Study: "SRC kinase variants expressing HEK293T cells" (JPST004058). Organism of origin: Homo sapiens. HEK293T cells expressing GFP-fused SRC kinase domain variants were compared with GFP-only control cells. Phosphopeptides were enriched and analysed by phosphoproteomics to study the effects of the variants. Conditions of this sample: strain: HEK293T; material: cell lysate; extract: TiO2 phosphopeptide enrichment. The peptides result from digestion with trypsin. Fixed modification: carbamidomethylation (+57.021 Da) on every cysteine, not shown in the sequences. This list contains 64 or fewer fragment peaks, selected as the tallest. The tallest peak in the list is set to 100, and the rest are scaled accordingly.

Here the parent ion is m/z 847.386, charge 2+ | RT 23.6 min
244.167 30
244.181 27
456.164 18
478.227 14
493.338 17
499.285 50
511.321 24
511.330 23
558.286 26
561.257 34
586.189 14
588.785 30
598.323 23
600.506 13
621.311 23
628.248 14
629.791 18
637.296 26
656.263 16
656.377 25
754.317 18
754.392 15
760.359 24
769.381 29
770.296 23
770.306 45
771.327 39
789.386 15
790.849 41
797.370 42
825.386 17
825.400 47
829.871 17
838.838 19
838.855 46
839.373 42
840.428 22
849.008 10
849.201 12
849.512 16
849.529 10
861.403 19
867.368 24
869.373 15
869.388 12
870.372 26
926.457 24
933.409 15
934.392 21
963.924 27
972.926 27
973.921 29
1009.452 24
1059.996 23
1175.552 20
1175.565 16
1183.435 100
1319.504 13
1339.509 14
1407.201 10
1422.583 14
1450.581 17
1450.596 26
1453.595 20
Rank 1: SSEGSAHNVAY[+79.9663]PGIPK
Chance of being right: 0.90
Elemental formula: C70H109N20O27P; Calculated mass: 1692.7509 Da; Bonds covered: 7 of 15; Neutral mass: 1692.757 Da
What each peak is: y2 (244.167) | y5 (511.321) | y7 (825.386) | y10 (1175.565) | y14++ (760.359) | b7 (656.263) | b8 (770.306) | b9 (869.373) | b11 (1183.435) | b14 (1450.596) | b13-H2O (1319.504) | parent-NH3++ (838.855)